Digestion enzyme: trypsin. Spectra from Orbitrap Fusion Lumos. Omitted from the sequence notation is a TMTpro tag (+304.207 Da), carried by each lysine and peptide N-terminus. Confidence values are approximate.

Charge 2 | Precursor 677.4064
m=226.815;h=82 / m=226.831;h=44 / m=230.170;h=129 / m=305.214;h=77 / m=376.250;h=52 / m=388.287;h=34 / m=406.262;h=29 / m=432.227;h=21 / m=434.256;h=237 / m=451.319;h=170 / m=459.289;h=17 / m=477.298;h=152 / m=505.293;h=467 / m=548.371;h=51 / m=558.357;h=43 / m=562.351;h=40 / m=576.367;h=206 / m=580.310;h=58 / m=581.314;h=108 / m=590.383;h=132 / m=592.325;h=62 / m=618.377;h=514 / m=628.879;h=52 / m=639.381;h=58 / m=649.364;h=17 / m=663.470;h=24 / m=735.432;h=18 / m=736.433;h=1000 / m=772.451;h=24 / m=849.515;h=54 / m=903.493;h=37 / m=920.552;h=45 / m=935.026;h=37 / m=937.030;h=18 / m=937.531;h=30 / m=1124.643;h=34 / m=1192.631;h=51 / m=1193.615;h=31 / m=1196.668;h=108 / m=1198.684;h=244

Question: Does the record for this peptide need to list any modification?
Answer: Modifications to report: none.

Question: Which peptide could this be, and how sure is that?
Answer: EAIPGMK
Assignment confidence: very strong
Other candidates: none in contention

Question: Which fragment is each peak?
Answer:
| m/z | ion |
|---|---|
| 305.21 | cleaved tag |
| 406.26 | a1 |
| 434.26 | b1 |
| 451.32 | y1 |
| 477.30 | a2 |
| 505.29 | b2 |
| 590.38 | a3 |
| 618.38 | b3 |
| 639.38 | y3 |
| 736.43 | y4 |
| 772.45 | b5 |
| 849.52 | y5 |
| 903.49 | b6 |
| 920.55 | y6 |

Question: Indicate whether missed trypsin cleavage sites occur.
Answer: There are none.

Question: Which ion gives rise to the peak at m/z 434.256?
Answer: Identity of m/z 434.256: b1 - the first residue (E), charge 1+.